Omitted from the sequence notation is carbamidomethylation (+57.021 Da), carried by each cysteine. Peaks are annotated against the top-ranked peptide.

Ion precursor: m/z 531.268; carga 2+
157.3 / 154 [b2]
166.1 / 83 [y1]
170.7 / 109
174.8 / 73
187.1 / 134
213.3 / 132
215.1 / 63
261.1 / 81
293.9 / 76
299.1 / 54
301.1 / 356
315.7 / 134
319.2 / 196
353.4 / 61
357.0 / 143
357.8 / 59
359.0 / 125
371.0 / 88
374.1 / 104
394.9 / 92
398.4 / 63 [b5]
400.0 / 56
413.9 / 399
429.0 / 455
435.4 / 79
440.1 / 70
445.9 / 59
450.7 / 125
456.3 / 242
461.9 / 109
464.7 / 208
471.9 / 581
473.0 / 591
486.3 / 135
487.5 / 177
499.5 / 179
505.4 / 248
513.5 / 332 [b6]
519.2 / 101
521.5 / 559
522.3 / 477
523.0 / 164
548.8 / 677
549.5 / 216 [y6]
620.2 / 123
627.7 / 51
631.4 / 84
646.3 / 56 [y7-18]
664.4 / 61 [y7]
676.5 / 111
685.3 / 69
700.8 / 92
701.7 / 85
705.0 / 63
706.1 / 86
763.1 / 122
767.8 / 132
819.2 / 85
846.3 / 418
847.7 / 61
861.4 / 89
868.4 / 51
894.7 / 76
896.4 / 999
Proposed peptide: VGAAVDSPAGAF (firm)
Modifications: none | Share of listed intensity explained: 8% | Cleavages seen: 4 of 11 | Protein: Clostridial hydrophobic W (FXB42_07820, A0A5D0WNU2) | Observed mass: 1060.521 Da | Peptide ends: one end was not made by the enzyme | Residues whose order the peaks leave open: V1-G2, A3-V5, S7-A11

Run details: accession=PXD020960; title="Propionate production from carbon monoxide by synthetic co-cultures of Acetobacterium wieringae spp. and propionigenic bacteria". Organisms in this study: Acetobacterium wieringae and Anaerotignum neopropionicum DSM 3847. Experimental condition: strain: Acetobacterium wieringae strain JM + Anaerotignum neopropionicum DSM 3847; material: cell pellet; treatment: carbon monoxide with 20 mM acetate; medium: basal medium with 1 mM formate, 0.1 g/L yeast extract, 20 mM acetate, CO/N2/CO2 (50:30:20) headspace; time: day 15; extract: SDS lysate, in-gel trypsin digest; fraction: gel slice 4. Proteins were cut into peptides with trypsin. Spectra were recorded on LTQ Orbitrap using CID fragmentation. Expect fragment mass errors of up to 0.5 m/z.